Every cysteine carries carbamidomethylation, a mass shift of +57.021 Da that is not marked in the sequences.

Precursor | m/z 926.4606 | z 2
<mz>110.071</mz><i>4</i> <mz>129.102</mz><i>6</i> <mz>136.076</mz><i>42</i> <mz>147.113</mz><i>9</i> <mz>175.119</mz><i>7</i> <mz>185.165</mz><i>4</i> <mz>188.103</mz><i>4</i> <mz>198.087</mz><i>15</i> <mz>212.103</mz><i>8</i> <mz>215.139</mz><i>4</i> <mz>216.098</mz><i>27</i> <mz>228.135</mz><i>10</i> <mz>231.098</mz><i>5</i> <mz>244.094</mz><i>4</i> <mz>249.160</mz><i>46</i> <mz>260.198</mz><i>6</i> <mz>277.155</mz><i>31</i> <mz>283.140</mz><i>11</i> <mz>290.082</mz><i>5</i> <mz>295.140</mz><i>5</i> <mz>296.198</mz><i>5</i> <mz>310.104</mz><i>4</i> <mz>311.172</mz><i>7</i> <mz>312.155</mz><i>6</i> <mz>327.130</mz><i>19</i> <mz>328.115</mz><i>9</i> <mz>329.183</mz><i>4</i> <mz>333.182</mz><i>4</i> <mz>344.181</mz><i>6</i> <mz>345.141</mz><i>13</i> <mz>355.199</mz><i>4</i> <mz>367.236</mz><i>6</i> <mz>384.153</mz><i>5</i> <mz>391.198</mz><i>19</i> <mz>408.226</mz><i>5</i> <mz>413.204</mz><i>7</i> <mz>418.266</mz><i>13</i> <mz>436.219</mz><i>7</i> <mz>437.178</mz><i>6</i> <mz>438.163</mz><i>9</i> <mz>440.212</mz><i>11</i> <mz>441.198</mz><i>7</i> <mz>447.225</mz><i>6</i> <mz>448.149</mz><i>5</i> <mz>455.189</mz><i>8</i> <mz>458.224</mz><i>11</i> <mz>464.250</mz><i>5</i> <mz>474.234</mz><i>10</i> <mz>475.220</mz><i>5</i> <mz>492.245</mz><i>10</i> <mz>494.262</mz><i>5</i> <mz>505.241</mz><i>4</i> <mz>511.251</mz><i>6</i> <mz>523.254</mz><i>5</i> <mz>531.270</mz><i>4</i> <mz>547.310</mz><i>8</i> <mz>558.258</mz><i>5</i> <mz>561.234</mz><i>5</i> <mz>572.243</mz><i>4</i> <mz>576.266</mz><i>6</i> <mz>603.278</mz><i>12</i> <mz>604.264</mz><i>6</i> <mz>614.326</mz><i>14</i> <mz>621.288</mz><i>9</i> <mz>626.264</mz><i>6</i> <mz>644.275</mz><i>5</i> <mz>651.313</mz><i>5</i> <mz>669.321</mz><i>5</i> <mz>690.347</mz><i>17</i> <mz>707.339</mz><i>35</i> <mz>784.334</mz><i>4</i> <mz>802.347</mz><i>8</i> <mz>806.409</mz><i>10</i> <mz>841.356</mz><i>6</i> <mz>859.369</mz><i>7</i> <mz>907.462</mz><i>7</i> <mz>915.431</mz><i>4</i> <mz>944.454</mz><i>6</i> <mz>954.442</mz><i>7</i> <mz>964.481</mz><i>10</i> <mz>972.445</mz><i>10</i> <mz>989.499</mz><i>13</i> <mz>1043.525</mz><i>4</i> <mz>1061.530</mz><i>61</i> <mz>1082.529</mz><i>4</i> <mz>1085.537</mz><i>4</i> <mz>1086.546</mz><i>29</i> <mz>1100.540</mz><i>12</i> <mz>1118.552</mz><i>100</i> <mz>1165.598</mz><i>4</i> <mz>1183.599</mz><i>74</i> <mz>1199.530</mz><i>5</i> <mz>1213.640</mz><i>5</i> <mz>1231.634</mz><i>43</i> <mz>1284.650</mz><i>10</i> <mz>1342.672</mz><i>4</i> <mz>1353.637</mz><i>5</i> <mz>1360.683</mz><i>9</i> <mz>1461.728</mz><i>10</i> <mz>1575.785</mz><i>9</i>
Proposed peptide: YLNTEIGPGTVCESAIK [99%]
Modifications: only the fixed ones
Molecular formula: C80H130N20O28S
Precursor mass error: -1.0 ppm
Source protein: LanC-like protein 2 (LANCL2, Q9NS86)
Observed mass: 1850.907 Da
Identified fragments: y1-H2O = 129.102; immonium Y = 136.076; y1 = 147.113; int(NT-CO) = 188.103; int(NT-H2O) = 198.087; int(GPG) = 212.103; int(NT) = 216.098; int(LN) = 228.135; int(TE) = 231.098; a2 = 249.160; y2 = 260.198; b2 = 277.155; int(CE) = 290.082; int(LNT-H2O) = 311.172; int(NTE-H2O) = 327.130; int(LNT) = 329.183; int(TEI) = 344.181; int(NTE) = 345.141; int(PGTV) = 355.199; b3 = 391.198; y4 = 418.266; int(CESA) = 448.149; int(LNTE) = 458.224; a4 = 464.250; b4-H2O = 474.234; b4-NH3 = 475.220; b4 = 492.245; y10²⁺ = 531.270; y5 = 547.310; b5-H2O = 603.278; b5-NH3 = 604.264; b5 = 621.288; int(PGTVCE) = 644.275; y6 = 707.339; y7 = 806.409; y8 = 907.462; y9 = 964.481; y10-H2O = 1043.525; y10 = 1061.530; y11-H2O = 1100.540; y11 = 1118.552; y12 = 1231.634; y13-H2O = 1342.672; y13 = 1360.683; y14 = 1461.728; y15 = 1575.785

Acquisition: The sample was prepared from Homo sapiens. Sample conditions: clinical group: histologically normal; time: adult; material: frontal cortex; extract: basic reversed-phase peptide fractionation; method: basic reversed-phase fractionation, LTQ Orbitrap Elite; fraction: 08. The method of fragmentation was HCD.